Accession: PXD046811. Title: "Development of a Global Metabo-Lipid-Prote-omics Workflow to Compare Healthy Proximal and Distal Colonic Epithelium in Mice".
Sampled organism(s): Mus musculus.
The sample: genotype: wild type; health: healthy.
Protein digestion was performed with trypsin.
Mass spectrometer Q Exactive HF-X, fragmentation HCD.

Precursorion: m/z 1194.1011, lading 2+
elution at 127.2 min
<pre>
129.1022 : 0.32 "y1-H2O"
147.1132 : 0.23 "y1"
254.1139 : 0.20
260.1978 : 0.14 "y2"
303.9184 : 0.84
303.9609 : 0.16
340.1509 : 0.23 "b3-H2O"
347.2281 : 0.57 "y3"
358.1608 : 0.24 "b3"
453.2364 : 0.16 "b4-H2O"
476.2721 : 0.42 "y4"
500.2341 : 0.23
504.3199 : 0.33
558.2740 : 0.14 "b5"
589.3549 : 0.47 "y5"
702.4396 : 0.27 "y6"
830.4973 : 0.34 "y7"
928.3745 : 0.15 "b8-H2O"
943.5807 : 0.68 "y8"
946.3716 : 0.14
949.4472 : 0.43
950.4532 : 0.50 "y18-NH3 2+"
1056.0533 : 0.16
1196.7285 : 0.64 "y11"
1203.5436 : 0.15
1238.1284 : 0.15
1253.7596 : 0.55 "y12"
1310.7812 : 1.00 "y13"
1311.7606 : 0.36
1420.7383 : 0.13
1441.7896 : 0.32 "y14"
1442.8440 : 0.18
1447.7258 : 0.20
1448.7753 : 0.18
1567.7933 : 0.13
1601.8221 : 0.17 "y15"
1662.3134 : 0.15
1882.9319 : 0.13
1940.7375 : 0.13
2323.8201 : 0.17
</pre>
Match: ELDLSNNC(+57.02)MGGPGVLQLLESLK
ID confidence: 0.99
Not ruled out: n/a
Modifications: carbamidomethylation on C8
Formula: C101H171N27O35S2
Calculated monoisotopic mass: 2386.1872 Da
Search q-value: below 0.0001
Protein: Ribonuclease inhibitor (Rnh1, Q91VI7)
Location: 397-418
Residues whose order the peaks leave open: E1-D3, L4-S5, P12-V14